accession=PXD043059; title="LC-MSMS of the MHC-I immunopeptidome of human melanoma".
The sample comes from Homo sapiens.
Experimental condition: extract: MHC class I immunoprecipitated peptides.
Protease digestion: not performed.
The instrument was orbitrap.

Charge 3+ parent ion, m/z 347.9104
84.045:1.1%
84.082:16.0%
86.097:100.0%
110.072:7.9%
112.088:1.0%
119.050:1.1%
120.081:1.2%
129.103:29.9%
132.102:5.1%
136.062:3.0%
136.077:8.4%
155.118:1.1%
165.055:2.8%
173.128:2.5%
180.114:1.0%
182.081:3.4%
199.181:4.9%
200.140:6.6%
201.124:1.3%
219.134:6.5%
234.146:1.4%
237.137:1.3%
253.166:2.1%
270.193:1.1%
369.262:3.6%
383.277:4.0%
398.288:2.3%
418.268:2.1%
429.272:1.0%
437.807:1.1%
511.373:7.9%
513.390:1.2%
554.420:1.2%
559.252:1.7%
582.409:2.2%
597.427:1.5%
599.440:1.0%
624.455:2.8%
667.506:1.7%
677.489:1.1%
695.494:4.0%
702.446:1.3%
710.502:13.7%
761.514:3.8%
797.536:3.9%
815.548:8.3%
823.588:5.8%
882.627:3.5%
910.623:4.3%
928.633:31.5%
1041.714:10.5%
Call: LLRLKAKSL
ID confidence: 80%
Lower-ranked matches: LLKRAKLSI (15%); LRLKAKSLL (5%)
Neutral mass: 1040.709 Da
Annotation, assuming the first: immonium L/I (86.097); y8 (928.633); immonium K-NH3 (84.082); prec (1041.714); y7 (815.548); internal LRLK (511.373); internal KA (200.140); y2 (219.134); b7 (823.588); y1 (132.102); a2 (199.181); b8 (910.623); b3 (383.277); b6 (695.494); y7-H2O (797.536); a8 (882.627); b5 (624.455); internal RLK (398.288); y4 (418.268); y2-H2O (201.124); internal LR (270.193); b6-H2O (677.489); immonium R-NH3 (112.088)